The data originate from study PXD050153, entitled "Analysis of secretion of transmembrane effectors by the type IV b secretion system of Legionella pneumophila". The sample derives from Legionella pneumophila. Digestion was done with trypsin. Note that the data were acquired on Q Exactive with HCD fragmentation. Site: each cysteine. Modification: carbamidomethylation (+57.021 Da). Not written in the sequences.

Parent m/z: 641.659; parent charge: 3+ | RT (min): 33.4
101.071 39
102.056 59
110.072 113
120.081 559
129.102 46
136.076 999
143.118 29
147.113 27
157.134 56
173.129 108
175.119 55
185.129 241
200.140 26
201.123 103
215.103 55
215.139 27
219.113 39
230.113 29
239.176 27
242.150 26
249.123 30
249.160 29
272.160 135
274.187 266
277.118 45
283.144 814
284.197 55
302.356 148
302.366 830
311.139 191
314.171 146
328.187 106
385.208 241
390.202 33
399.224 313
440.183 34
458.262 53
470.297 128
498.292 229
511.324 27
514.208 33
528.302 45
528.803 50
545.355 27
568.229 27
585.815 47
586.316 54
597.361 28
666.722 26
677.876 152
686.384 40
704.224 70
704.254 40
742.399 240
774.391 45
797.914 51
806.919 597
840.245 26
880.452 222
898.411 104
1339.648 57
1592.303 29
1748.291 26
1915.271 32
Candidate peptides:
#1 YFEEALDNVRPSVEVR - 0.99
PTMs: none
Elemental formula: C85H131N23O28
Monoisotopic mass: 1921.9534 Da
Intensity explained: 59%
Bond coverage: 9 of 15
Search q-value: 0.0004
From protein: Small ribosomal subunit protein uS7 (rpsG, Q5ZYP7)
Protein positions: 79-94
Organism: Legionella pneumophila
Residues whose order the peaks leave open: A5-L6, N8-R10, P11-E14
Ions assigned:
101.071 39 ?
102.056 59 imm(E)
110.072 113 ?
120.081 559 imm(F)
129.102 46 ?
136.076 999 imm(Y)
143.118 29 ?
147.113 27 ?
157.134 56 internal AL-CO
173.129 108 ?
175.119 55 y1
185.129 241 internal AL
200.140 26 ?
201.123 103 ?
215.103 55 ?
215.139 27 ?
219.113 39 ?
230.113 29 ?
239.176 27 ?
242.150 26 ?
249.123 30 internal FE-CO
249.160 29 ?
272.160 135 ?
274.187 266 y2
277.118 45 internal FE
283.144 814 a2
284.197 55 ?
302.356 148 ?
302.366 830 ?
311.139 191 b2
314.171 146 internal EAL
328.187 106 internal VEV
385.208 241 ?
390.202 33 ?
399.224 313 ?
440.183 34 b3
458.262 53 ?
470.297 128 ?
498.292 229 ?
511.324 27 ?
514.208 33 ?
528.302 45 y9^2
528.803 50 y9^2 isotope
545.355 27 ?
568.229 27 ?
585.815 47 y10^2
586.316 54 y10^2 isotope
597.361 28 ?
666.722 26 ?
677.876 152 y12^2
686.384 40 y6
704.224 70 ?
704.254 40 ?
742.399 240 y13^2
774.391 45 ?
797.914 51 y14-H2O^2
806.919 597 y14^2
840.245 26 ?
880.452 222 y15^2
898.411 104 ?
1339.648 57 ?
1592.303 29 ?
1748.291 26 ?
1915.271 32 ?